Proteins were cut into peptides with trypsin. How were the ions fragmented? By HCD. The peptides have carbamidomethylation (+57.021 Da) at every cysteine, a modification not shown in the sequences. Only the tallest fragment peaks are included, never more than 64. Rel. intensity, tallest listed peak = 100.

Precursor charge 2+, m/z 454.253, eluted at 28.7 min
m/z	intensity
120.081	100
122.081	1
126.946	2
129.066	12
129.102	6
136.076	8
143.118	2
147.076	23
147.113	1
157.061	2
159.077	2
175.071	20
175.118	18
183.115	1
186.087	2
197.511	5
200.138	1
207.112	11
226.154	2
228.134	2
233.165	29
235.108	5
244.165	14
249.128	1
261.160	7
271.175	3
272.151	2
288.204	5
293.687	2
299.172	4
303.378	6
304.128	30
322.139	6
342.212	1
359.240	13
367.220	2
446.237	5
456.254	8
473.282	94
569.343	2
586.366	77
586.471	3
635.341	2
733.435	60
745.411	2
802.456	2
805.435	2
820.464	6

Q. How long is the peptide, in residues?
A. Peptide length = 8 residues.

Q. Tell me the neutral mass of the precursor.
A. Evaluating 2 × (m/z − 1.00728) gives 906.491 Da.

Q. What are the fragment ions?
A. 120.081 is immonium F; 147.076 is a(2); 157.061 is b(2)-18; 175.071 is b(2); 175.118 is y(1); 186.087 is internal NA; 200.138 is internal IN-28; 207.112 is internal SF-28; 228.134 is internal IN; 233.165 is internal FI-28; 235.108 is internal SF; 261.160 is internal FI; 271.175 is y(2)-17; 288.204 is y(2); 293.687 is y(5)^2+; 299.172 is internal INA; 304.128 is b(3)-18; 322.139 is b(3); 342.212 is y(3)-17; 359.240 is y(3); 367.220 is y(6)^2+; 446.237 is internal FINA; 456.254 is y(4)-17; 473.282 is y(4); 569.343 is y(5)-17; 586.366 is y(5); 733.435 is y(6); 802.456 is y(7)-18; 820.464 is y(7)

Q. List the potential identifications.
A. SSFINAIR (confidence 99%)

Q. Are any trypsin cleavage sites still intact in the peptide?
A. Missed cleavages: none.